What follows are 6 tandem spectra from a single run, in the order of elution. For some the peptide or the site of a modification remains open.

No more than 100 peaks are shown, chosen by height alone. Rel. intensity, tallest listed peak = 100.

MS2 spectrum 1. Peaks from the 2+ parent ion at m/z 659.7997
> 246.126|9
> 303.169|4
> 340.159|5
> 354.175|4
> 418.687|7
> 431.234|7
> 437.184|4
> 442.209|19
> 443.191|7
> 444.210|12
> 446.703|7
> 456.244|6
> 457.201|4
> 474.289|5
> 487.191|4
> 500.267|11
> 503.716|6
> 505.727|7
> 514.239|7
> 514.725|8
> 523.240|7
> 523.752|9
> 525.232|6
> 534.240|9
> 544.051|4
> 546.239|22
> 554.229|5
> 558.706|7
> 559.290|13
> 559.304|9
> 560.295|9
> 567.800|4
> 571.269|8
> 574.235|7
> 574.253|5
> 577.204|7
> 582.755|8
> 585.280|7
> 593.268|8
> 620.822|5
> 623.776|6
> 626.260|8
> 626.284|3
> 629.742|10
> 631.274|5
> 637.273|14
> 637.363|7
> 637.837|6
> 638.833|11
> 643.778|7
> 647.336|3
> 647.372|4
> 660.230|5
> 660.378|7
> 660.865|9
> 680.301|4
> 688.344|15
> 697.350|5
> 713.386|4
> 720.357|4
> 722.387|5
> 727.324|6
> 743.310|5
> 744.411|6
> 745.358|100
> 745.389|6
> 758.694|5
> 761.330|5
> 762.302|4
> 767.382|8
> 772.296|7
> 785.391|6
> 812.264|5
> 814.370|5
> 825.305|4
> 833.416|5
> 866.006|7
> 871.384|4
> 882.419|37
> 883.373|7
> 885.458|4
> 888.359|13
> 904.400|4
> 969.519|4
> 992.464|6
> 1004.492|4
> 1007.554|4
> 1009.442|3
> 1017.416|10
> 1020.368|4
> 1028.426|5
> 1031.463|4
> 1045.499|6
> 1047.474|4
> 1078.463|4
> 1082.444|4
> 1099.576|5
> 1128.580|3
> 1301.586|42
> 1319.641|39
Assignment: C[+57.0215]LYHGEGAQQR
Conf.: high
Cleavages seen: 6 of 10
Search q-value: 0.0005
Taxon: Mus musculus
Labelled peaks: 246.126 [a2], 431.234 [y3], 437.184 [b3], 487.191 [YHGE internal], 514.239 [y9-H2O(2+)], 514.725 [y9-NH3(2+)], 523.240 [y9(2+)], 559.290 [y5], 560.295 [y5 iso1], 571.269 [y10-NH3(2+)], 574.253 [b4], 631.274 [b5], 688.344 [y6], 745.358 [y7], 882.419 [y8], 888.359 [b8], 1045.499 [y9]

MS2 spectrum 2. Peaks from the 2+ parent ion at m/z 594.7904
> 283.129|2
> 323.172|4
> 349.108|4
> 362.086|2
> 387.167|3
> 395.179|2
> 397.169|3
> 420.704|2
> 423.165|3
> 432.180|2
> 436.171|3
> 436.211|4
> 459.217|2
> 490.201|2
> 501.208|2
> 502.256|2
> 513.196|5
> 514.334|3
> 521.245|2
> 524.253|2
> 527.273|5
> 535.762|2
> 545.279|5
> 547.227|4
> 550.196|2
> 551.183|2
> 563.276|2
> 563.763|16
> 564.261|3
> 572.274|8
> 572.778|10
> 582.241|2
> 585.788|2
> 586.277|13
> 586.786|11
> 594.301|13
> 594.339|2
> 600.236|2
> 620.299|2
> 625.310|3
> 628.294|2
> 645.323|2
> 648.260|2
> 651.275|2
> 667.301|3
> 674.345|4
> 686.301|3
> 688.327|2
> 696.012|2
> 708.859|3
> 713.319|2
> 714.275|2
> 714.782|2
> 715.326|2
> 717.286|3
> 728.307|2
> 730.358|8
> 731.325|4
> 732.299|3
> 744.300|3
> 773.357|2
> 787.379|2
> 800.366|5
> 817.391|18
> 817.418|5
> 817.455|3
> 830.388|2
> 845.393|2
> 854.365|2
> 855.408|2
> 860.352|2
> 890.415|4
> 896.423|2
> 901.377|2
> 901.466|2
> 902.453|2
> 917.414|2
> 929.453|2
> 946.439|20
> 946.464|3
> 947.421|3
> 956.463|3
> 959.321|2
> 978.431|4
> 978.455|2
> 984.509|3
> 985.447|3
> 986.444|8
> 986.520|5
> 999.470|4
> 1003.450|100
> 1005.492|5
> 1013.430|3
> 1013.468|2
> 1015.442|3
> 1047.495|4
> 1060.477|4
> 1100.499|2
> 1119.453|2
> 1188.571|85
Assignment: [+57.0215]-KGESGQSWPR
Conf.: low
Other possibilities: K[+57.0215]GESGQSWPR (very low)
Positional isomers that this scan does not fully resolve.
Labelled peaks (best match): 459.217 [b4], 527.273 [y4-H2O], 545.279 [y4], 585.788 [prec-H2O(2+)], 586.277 [prec-NH3(2+)], 713.319 [b7-H2O], 730.358 [y6], 731.325 [b7], 800.366 [y7-NH3], 817.391 [y7], 917.414 [b8], 946.439 [y8], 985.447 [y9-H2O], 1003.450 [y9], 1188.571 [prec]

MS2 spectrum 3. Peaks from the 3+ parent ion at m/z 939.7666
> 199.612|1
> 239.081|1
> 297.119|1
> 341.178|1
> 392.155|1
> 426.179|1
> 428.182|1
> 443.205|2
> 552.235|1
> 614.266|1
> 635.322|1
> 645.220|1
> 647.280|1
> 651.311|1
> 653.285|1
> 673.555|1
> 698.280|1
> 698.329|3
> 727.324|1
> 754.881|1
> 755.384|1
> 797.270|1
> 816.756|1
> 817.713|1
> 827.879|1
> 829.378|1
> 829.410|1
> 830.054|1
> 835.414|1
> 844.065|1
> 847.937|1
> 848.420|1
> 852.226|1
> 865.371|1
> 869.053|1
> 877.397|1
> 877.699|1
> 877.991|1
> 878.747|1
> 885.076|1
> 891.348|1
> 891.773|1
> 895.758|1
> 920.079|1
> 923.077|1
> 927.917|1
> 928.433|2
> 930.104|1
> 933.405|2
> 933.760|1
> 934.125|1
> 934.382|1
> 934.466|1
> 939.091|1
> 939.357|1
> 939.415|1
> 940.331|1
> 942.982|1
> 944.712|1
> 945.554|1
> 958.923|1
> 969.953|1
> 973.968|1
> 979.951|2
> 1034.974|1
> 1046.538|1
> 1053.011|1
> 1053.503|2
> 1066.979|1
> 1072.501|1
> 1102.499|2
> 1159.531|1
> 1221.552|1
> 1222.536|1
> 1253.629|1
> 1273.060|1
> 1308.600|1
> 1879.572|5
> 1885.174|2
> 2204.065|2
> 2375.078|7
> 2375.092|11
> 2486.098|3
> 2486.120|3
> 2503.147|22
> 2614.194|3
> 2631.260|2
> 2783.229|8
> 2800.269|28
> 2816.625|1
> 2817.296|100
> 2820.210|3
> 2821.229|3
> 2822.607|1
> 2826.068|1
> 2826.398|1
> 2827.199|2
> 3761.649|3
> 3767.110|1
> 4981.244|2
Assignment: WQQGNTFTC[+57.0215]SVLHEGLH[+57.0215]NHHTEK
Conf.: very low
Other possibilities: WQQGNTFTC[+57.0215]SVLH[+57.0215]EGLHNHHTEK (very low); WQQGNTFTC[+57.0215]SVLHE[+57.0215]GLHNHHTEK (very low)
Positional isomers that this scan does not fully resolve.
Labelled peaks (best match): 426.179 [b3-NH3], 443.205 [b3], 614.266 [b5], 651.311 [y5], 698.280 [b6-NH3], 698.329 [y11(2+)], 754.881 [y12(2+)], 755.384 [y12(2+) iso1], 927.917 [y15(2+)], 933.760 [prec-H2O(3+)], 969.953 [y16-NH3(2+)], 1102.499 [y18(2+)], 1159.531 [y19(2+)], 2204.065 [y18], 2375.092 [y20], 2486.120 [y21-NH3], 2503.147 [y21], 2614.194 [y22-NH3], 2817.296 [prec]

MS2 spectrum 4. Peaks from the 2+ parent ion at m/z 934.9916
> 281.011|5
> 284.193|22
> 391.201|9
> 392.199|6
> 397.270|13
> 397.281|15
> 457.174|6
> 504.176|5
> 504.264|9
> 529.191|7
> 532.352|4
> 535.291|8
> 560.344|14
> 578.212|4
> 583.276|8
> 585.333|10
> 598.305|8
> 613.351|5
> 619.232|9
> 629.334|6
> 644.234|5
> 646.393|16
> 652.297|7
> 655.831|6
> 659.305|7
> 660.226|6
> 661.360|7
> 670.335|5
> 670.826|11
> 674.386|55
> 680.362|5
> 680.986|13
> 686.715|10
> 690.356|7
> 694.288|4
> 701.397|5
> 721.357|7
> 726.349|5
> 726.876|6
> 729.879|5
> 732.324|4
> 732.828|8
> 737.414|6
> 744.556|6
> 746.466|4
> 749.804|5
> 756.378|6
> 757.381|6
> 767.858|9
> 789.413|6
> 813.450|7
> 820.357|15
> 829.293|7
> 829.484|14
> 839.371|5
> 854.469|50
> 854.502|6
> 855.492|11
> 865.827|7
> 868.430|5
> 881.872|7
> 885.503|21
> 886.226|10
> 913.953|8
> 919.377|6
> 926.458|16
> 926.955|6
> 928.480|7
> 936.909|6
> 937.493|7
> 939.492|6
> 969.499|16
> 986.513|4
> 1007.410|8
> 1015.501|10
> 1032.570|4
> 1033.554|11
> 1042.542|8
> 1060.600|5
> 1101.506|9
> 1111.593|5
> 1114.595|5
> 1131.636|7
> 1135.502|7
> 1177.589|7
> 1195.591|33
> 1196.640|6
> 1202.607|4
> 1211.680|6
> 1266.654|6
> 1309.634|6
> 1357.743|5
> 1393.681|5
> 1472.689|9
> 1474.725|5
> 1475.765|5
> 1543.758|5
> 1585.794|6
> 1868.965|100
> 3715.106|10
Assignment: [+57.0215]-LLIYNPEDPPGSEVLR
Conf.: low
Labelled peaks: 284.193 [b2], 397.281 [b3], 532.352 [a4], 560.344 [b4], 585.333 [y5-H2O], 598.305 [y11(2+)], 646.393 [a5], 674.386 [b5], 854.469 [y8], 926.458 [prec-NH3(2+)], 926.955 [prec-NH3(2+) iso1], 969.499 [y9], 1015.501 [b8], 1177.589 [y11-H2O], 1195.591 [y11], 1266.654 [b11], 1309.634 [y12], 1472.689 [y13], 1585.794 [y14], 1868.965 [prec]

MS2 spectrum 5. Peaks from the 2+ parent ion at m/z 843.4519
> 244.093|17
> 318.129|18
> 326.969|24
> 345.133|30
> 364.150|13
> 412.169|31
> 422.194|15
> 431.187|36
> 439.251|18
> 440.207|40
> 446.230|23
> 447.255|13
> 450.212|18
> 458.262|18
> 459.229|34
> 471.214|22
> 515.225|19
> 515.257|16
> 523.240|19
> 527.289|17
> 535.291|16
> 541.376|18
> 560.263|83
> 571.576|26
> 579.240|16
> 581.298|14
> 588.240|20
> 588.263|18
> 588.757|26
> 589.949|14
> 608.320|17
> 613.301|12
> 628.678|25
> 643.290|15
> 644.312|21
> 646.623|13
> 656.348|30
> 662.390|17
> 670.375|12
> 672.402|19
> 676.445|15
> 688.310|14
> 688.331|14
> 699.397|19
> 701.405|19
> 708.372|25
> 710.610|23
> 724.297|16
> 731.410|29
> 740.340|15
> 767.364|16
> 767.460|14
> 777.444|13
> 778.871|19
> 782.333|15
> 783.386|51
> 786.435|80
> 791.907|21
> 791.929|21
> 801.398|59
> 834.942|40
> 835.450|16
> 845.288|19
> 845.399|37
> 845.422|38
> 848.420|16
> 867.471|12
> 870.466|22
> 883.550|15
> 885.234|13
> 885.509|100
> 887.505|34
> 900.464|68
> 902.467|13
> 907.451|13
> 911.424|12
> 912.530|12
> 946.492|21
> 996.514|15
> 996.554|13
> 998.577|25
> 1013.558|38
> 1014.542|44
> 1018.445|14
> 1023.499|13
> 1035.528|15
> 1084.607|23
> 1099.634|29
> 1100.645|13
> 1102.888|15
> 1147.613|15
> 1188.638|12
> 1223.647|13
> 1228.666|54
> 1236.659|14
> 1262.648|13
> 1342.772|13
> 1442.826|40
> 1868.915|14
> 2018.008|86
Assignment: [+57.0215]-GETLETLVLLNPSDK
Conf.: low
Other possibilities: GE[+57.0215]TLETLVLLNPSDK (very low)
Positional isomers that this scan does not fully resolve.
Labelled peaks (best match): 244.093 [b2], 345.133 [b3], 440.207 [b4-H2O], 446.230 [y4], 560.263 [y5], 662.390 [y12-H2O(2+)], 688.310 [b6], 783.386 [b7-H2O], 786.435 [y7], 801.398 [b7], 834.942 [prec-NH3(2+)], 835.450 [prec-NH3(2+) iso1], 885.509 [y8], 900.464 [b8], 998.577 [y9], 1013.558 [b9], 1099.634 [y10], 1100.645 [y10 iso1], 1223.647 [b11-NH3], 1228.666 [y11], 1442.826 [y13]

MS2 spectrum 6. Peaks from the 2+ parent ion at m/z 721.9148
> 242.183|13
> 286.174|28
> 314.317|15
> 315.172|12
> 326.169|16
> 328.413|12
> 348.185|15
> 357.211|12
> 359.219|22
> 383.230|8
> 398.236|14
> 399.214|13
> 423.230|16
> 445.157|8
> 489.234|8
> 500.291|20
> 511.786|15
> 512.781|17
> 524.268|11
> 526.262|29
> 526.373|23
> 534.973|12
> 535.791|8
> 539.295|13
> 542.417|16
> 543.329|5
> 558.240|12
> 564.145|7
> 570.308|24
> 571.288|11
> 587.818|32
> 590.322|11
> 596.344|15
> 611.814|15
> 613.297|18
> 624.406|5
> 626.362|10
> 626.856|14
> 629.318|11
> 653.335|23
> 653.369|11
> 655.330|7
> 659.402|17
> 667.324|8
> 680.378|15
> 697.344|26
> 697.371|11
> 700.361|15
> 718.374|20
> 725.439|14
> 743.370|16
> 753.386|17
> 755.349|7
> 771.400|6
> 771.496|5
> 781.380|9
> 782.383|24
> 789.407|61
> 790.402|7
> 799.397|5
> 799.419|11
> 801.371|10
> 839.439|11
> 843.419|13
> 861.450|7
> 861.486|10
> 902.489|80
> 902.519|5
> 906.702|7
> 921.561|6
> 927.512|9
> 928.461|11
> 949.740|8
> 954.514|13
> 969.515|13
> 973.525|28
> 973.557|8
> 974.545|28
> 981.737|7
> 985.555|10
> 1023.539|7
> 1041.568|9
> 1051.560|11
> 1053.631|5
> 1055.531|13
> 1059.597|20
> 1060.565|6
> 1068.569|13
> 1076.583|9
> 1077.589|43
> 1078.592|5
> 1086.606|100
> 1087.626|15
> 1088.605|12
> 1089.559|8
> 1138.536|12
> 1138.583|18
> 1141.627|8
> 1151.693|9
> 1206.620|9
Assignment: TALALAIAQE[+57.0215]LGSK
Conf.: very low
Other possibilities: TALALAIAQELGSK[+57.0215] (very low)
Positional isomers that this scan does not fully resolve.
Labelled peaks (best match): 286.174 [b3], 357.211 [b4], 700.361 [y6-H2O], 718.374 [y6], 771.400 [y7-H2O], 789.407 [y7], 902.489 [y8], 973.525 [y9], 1086.606 [y10]

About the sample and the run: Species of origin: Mus musculus. Recorded for this sample: material: sperm; genotype: wild type; extract: urea lysate, trypsin digest. Digested with trypsin. These spectra were measured on timsTOF Pro.